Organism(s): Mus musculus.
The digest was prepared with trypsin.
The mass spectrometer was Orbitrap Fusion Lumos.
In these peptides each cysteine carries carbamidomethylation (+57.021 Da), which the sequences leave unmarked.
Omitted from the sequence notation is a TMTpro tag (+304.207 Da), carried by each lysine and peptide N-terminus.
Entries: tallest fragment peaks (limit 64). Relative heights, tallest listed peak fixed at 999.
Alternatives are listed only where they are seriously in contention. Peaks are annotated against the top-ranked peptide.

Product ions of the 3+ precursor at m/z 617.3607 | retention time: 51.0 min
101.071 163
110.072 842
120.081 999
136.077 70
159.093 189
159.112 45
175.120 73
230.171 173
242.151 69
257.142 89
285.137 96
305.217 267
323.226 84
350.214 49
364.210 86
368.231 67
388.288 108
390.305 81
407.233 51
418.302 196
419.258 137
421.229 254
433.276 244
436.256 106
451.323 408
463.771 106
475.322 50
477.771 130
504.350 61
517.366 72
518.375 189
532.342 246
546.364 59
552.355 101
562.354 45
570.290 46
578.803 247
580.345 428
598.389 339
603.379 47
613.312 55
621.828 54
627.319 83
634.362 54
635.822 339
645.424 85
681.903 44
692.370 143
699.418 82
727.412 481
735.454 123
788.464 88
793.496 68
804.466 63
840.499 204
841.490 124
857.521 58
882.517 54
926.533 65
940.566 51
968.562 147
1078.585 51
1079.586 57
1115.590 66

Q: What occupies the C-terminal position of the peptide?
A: K, lysine.

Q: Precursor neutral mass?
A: (m/z − 1.00728) × 3 = 1849.060 Da.

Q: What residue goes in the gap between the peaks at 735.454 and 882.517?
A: The residue matching the gap of 147.063 is phenylalanine (F), residue mass 147.068.

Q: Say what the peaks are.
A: 120.081: F immonium; 110.072: H immonium; 727.412: b3; 580.345: b2; 451.323: y1; 598.389: y2; 305.217: tag ion; 433.276: b1; 840.499: b4; 101.071: Q immonium; 968.562: b5; 735.454: y3; 552.355: a2; 285.137: internal-FH; 257.142: internal-FH-28; 699.418: a3; 242.151: internal-LQ; 368.231: y3^2+; 882.517: y4; 940.566: a5

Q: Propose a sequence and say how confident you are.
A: QFFLQFHFK (secure)